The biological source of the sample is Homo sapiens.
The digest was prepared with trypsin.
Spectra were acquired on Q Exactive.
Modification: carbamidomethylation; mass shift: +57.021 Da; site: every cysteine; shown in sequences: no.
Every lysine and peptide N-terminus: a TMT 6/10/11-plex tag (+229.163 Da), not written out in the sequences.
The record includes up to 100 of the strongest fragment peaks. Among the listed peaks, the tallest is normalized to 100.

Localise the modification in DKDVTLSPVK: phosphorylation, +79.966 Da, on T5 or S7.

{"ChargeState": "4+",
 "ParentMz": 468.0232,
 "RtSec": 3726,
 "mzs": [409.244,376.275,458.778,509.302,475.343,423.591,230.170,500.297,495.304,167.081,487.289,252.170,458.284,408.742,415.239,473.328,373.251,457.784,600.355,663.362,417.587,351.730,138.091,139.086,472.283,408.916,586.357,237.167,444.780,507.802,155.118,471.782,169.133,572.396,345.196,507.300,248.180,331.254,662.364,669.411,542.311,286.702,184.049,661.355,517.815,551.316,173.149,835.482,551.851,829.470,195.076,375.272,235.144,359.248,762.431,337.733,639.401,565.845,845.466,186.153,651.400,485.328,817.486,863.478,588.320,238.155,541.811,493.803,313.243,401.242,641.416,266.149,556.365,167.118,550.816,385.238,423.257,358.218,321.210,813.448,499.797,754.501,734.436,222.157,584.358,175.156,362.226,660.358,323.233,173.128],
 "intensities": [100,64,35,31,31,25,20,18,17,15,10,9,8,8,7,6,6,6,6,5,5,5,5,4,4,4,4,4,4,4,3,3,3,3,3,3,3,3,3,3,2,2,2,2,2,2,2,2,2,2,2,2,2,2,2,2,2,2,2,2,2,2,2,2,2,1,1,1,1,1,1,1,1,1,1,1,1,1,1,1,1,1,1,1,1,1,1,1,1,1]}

Result: site S7, DKDVTLS[+79.9663]PVK. b5^2 at 509.302 and b6^2 at 565.845 can be explained by S7 but not by T5.

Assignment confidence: almost certain, 98%
Identified fragments:
376.275 → y1
475.343 → y2
572.396 → y3
286.702 → y3^2
345.196 → b1
351.730 → b2^2
817.486 → b3
409.244 → b3^2
458.778 → b4^2
509.302 → b5^2
565.845 → b6^2
359.248 → y1-NH3
641.416 → y4-H3PO4
321.210 → y4-H3PO4^2
754.501 → y5-H3PO4
500.297 → b5-H2O^2
600.355 → b7-H3PO4^2
230.170 → whole tag